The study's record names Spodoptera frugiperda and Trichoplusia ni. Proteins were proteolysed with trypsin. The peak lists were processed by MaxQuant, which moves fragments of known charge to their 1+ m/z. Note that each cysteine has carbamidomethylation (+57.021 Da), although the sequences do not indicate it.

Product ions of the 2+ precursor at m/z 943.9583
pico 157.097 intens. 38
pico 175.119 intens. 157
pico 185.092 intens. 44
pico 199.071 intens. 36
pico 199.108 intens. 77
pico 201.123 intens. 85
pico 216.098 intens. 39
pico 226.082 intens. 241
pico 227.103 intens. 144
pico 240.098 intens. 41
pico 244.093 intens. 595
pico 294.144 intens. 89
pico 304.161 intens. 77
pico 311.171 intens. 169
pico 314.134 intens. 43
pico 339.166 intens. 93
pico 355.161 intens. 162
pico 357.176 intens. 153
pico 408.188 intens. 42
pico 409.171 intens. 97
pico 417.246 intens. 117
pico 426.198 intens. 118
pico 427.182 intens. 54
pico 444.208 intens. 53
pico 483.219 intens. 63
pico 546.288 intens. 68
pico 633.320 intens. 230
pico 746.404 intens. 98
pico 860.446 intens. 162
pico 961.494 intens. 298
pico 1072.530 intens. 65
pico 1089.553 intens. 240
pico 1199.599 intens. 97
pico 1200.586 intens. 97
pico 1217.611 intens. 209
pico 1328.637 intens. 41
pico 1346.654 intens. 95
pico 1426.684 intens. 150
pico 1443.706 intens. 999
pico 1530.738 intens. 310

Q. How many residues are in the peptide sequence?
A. Residues: 16.

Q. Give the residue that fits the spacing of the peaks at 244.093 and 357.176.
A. The gap comes to 113.083. The residue that fits is leucine or isoleucine (L/I), residue mass 113.084.

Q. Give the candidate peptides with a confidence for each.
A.
  ENISPEQQTNLSELER - 99%

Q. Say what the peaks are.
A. 1443.71 (y12), 244.09 (b2), 1530.74 (y13), 961.49 (y8), 226.08 (b2-H2O), 1089.55 (y9), 633.32 (y5), 1217.61 (y10), 860.45 (y7), 355.16 (internal-PEQ), 175.12 (y1), 357.18 (b3), 1426.68 (y12-NH3), 227.10 (internal-PE), 426.20 (b4-H2O), 417.25 (y3), 746.40 (y6), 1199.60 (y10-H2O), 1200.59 (y10-NH3), 1346.65 (y11), 339.17 (b3-H2O), 201.12 (internal-IS), 199.11 (internal-PE-CO), 304.16 (y2), 546.29 (y4), 1072.53 (y9-NH3), 483.22 (internal-PEQQ), 427.18 (b4-NH3), 444.21 (b4), 185.09 (internal-SP), 314.13 (internal-SPE), 1328.64 (y11-H2O), 216.10 (a2), 157.10 (internal-SP-CO)

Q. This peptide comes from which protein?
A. Mediator of DNA damage checkpoint protein 1 (LOC118266838, A0A9R0E560, Spodoptera frugiperda), residues 776 to 791 (other genes whose proteins hold it: 1).